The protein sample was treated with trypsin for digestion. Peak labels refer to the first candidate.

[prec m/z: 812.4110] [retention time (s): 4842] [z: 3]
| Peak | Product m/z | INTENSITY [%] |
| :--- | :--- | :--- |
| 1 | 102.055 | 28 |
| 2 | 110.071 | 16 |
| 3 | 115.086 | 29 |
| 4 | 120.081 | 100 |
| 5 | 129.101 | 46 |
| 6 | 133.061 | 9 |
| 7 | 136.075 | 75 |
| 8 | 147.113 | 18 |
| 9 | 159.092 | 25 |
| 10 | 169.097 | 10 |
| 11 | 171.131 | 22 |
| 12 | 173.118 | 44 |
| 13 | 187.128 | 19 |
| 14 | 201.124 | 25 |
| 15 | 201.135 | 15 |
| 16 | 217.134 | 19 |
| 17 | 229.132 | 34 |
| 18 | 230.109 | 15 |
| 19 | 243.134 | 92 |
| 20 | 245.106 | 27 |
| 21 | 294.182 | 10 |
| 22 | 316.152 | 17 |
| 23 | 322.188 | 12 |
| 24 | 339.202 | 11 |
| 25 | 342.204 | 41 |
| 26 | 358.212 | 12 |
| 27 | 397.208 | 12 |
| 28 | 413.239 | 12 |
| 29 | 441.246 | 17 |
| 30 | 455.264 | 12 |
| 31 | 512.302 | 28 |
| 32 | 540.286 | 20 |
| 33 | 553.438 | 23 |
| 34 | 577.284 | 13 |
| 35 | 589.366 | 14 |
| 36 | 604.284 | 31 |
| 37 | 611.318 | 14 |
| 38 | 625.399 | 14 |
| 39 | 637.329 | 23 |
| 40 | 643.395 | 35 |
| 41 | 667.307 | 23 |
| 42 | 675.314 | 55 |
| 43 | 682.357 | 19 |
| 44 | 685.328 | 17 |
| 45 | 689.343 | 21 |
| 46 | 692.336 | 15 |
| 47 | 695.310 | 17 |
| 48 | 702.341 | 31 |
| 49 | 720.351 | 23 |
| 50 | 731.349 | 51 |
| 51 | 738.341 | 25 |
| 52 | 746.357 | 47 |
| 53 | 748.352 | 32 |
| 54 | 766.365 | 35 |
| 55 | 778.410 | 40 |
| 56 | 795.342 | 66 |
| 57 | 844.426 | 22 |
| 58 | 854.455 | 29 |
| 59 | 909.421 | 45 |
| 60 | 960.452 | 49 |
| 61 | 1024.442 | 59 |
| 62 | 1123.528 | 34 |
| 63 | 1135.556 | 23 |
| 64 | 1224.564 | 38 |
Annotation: y1 147.113 | y2 294.182 | y4 604.284 | y5 675.314 | y6 746.357 | y7 909.421 | y8 1024.442 | y9 1123.528 | y10 1224.564 | b2 243.134 | b3 342.204 | b5 512.302 | b6 625.399 | b8 854.455 | y1-H2O 129.101 | y4-CH4SO 540.286 | y5-CH4SO 611.318 | y6-CH4SO 682.357 | y8-CH4SO 960.452 | int TVD 316.152 | int PFI 358.212 | imm. E 102.055 | imm. F 120.081 | imm. Y 136.075
Putative peptide: IEVVAINDPFITVDYAAYM(+15.99)FK
Probability: 0.99
Modified residues: oxidation on M19
Formula: C115H171N23O33S
Error: -0.8 ppm
Explained intensity: 50%
Neutral mass: 2434.211 Da
Cleavage: one end was not made by the enzyme